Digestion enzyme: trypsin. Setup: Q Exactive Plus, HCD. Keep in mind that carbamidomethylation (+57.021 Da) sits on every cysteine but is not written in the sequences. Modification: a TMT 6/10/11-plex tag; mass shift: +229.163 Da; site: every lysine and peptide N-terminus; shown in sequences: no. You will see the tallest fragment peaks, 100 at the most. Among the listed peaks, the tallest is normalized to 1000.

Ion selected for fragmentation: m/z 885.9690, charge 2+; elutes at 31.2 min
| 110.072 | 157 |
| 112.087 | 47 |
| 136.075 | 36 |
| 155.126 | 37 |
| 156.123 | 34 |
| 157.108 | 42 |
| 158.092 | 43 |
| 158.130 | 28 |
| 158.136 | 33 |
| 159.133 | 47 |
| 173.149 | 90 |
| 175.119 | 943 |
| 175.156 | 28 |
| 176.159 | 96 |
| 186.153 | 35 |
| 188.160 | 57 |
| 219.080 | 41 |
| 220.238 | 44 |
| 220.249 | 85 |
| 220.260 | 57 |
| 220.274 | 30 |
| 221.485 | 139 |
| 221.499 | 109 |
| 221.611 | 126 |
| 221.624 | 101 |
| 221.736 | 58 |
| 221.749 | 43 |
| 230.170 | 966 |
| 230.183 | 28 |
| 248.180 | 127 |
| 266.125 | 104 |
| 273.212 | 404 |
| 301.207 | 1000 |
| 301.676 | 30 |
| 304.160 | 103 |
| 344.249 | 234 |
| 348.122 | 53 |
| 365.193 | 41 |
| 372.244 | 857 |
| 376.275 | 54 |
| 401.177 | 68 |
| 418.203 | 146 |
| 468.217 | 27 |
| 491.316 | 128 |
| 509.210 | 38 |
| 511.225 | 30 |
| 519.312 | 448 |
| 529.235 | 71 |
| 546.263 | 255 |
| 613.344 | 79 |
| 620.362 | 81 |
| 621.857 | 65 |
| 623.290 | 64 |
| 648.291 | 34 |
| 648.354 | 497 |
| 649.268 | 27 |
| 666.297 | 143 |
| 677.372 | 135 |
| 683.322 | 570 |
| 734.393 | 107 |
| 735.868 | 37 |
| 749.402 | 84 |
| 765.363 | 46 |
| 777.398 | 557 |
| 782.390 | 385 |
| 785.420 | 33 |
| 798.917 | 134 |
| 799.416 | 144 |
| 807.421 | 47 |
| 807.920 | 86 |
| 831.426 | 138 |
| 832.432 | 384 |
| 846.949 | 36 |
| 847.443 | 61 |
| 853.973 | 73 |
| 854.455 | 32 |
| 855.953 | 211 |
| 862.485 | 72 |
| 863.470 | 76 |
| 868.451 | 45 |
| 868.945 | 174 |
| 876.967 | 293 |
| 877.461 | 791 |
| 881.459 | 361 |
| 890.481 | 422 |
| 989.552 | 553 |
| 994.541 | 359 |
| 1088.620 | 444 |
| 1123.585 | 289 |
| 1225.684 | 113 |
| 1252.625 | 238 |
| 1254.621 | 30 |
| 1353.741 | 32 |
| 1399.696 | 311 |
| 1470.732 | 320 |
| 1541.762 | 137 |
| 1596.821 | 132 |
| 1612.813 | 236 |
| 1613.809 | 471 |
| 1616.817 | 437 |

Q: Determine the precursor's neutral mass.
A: It comes to 1769.923 Da, via (m/z − 1.00728) × 2.

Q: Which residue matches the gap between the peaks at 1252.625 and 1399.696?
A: That is a gap of 147.071, so it matches phenylalanine (F) (residue mass 147.068).

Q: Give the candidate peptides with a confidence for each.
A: AAFEEIVVHQNER [99%]

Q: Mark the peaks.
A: {"b1": 301.207, "intact tag": 230.170, "y1": 175.119, "b2": 372.244, "precursor-NH3++": 877.461, "y5": 683.322, "b5": 777.398, "b7": 989.552, "b4": 648.354, "b3": 519.312, "b8": 1088.620, "b6": 890.481, "a1": 273.212, "y6": 782.390, "y7": 881.459, "y8": 994.541, "y12": 1470.732, "y11": 1399.696, "precursor-H2O++": 876.967, "y9": 1123.585, "y4": 546.263, "y10": 1252.625, "a2": 344.249, "imm(H)": 110.072, "y3": 418.203, "b12++ isotope": 799.416, "y5-NH3": 666.297, "b10++": 677.372, "b12++": 798.917, "b12": 1596.821, "a3": 491.316, "b9": 1225.684, "b11++": 734.393, "int(HQ)": 266.125, "y2": 304.160, "a5": 749.402, "a4": 620.362, "b9++": 613.344, "a6": 862.485, "y4-NH3": 529.235, "y3-NH3": 401.177, "imm(R-NH3)": 112.087, "y6-NH3": 765.363, "y1-NH3": 158.092, "y1-H2O": 157.108, "int(VHQ)": 365.193, "int(HQNE)": 509.210, "y12++": 735.868, "b10": 1353.741}